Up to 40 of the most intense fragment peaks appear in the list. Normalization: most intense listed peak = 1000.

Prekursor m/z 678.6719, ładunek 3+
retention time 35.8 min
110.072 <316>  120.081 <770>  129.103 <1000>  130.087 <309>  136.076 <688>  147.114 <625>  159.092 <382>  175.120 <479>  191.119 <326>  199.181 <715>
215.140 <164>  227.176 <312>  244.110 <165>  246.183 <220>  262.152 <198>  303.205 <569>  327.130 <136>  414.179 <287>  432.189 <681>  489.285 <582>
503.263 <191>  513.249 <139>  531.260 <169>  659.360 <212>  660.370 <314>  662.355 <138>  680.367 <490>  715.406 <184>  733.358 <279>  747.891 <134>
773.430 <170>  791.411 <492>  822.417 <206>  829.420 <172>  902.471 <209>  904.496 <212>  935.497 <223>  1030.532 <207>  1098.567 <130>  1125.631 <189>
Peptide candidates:
- KTM[+15.9949]EINPDNGIMEELRK | 55%
- something else | 45%
Explained peaks: 147.114 (y1 +K) | 829.420 (y14++) | 733.358 (b6) | 129.103 (y1-H2O) | 130.087 (y1-NH3)

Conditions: Digestion was done with trypsin. Note that fragmentation was by HCD.